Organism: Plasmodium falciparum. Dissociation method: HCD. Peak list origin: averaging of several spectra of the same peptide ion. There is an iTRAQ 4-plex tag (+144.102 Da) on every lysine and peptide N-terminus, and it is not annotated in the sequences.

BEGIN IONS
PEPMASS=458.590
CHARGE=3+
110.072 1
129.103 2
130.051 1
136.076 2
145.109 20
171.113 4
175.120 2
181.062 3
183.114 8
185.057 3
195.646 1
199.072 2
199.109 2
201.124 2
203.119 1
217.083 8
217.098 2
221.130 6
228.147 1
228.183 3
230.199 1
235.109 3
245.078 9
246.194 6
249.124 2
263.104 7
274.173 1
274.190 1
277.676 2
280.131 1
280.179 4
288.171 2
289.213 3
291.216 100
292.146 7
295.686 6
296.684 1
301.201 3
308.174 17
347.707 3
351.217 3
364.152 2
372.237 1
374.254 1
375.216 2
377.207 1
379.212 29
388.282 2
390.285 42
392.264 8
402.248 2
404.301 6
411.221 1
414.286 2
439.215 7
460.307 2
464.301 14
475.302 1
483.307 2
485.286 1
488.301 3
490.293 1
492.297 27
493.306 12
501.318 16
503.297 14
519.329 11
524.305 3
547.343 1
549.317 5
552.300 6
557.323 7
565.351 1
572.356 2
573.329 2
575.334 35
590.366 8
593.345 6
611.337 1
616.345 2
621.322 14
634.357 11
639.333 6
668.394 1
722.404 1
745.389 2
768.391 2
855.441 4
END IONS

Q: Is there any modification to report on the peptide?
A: No modification to report.

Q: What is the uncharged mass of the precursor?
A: 1372.748 Da [(m/z − 1.00728) × 3].

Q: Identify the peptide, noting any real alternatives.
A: YALTFDEVK
Confidence: 0.99

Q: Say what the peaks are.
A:
- 136.076: imm(Y)
- 145.109: cleaved tag
- 195.646: y2++
- 217.083: int. DE-CO
- 221.130: int. TF-CO
- 235.109: int. FD-CO
- 245.078: int. DE
- 249.124: int. TF
- 263.104: int. FD
- 274.190: y1-NH3
- 280.179: a1
- 291.216: y1
- 308.174: b1
- 351.217: a2
- 364.152: int. TFD
- 379.212: b2
- 390.285: y2
- 464.301: a3
- 492.297: b3
- 493.306: b3 13C
- 501.318: y3-H2O
- 519.329: y3
- 565.351: a4
- 575.334: b4-H2O
- 593.345: b4
- 616.345: y4-H2O
- 634.357: y4
- 722.404: b5-H2O
- 855.441: b6

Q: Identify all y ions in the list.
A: y1, y2, y3 and y4.

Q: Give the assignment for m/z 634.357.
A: Peak at m/z 634.357, assigned y4: the last 4 residues (DEVK), charge 1+.

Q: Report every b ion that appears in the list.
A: b1, b2, b3, b4 and b6.